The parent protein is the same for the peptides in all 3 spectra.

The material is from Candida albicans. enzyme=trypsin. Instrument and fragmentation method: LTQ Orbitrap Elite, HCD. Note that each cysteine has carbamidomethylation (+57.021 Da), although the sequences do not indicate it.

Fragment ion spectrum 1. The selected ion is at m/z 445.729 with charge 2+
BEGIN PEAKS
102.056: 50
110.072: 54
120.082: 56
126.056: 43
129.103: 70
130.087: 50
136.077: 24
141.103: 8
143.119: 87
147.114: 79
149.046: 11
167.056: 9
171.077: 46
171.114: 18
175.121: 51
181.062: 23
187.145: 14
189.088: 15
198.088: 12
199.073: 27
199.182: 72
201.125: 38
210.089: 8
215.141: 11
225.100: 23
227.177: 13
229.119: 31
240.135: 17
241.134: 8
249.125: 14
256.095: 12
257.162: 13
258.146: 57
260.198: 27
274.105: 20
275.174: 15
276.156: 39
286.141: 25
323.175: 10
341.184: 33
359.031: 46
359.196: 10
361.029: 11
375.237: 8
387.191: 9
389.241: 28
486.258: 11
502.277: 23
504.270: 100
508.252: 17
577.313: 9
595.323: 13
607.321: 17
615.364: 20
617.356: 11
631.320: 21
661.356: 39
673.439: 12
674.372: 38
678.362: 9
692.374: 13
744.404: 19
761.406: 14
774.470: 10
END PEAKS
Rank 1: ESGIDLEK
Assignment confidence: 99%
Labelled peaks: a1 102.056, y1-H2O 129.103, y1-NH3 130.087, y1 147.114, a2 189.088, b2-H2O 199.073, b3-H2O 256.095, y2-H2O 258.146, b3 274.105, y2 276.156, int. GID 286.141, a4 359.196, b4 387.191, y3 389.241, y4-H2O 486.258, y4 504.270, y5 617.356, y6 674.372, y7 761.406

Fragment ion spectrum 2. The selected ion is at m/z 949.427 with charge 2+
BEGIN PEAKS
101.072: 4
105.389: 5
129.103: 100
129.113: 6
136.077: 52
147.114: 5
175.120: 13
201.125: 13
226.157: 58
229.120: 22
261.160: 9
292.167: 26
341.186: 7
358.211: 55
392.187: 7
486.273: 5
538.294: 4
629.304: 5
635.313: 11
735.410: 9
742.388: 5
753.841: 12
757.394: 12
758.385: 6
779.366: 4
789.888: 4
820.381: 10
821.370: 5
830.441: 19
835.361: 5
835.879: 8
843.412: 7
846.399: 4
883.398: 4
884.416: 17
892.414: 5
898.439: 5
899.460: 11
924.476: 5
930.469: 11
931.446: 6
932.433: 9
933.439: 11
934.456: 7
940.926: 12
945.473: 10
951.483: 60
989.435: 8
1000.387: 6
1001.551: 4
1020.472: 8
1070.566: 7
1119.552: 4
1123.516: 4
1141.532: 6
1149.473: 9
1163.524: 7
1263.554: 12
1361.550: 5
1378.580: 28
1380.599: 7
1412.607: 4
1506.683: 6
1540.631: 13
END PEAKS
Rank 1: DLYKDGGESSGSSEQPKN
Assignment confidence: 99%
Labelled peaks: imm Q 101.072, imm Y 136.077, a2 201.125, b2 229.120, y2 261.160, y3-NH3 341.186, y3 358.211, b3 392.187, y4 486.273, b5 635.313, y15++ 753.841, y16++ 835.361, y8 846.399, b17++ 883.398, y9 933.439, prec-NH3++ 940.926, y10 1020.472, y13 1263.554, y14-NH3 1361.550, y14 1378.580, b14 1412.607, y15 1506.683, b15 1540.631

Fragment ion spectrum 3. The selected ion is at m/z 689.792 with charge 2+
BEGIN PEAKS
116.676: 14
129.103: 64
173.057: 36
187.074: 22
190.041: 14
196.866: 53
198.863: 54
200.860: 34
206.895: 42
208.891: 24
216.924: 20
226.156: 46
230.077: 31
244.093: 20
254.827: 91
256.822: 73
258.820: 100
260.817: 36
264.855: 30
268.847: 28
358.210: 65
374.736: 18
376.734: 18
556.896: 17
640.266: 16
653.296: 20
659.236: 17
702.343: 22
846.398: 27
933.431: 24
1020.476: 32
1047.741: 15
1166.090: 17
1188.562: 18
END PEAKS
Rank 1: DGGESSGSSEQPKN
Assignment confidence: 99%
Labelled peaks: b2 173.057, b3 230.077, int. GGE 244.093, y3 358.210, y6 702.343, y8 846.398, y9 933.431

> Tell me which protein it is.
Heat shock protein SSC1, mitochondrial (SSC1, P83784).

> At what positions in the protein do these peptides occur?
ESGIDLEK (271-278), DLYKDGGESSGSSEQPKN (631-648), DGGESSGSSEQPKN (635-648).

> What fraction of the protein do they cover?
The peptides cover 26 of the 648 residues, i.e. 4%.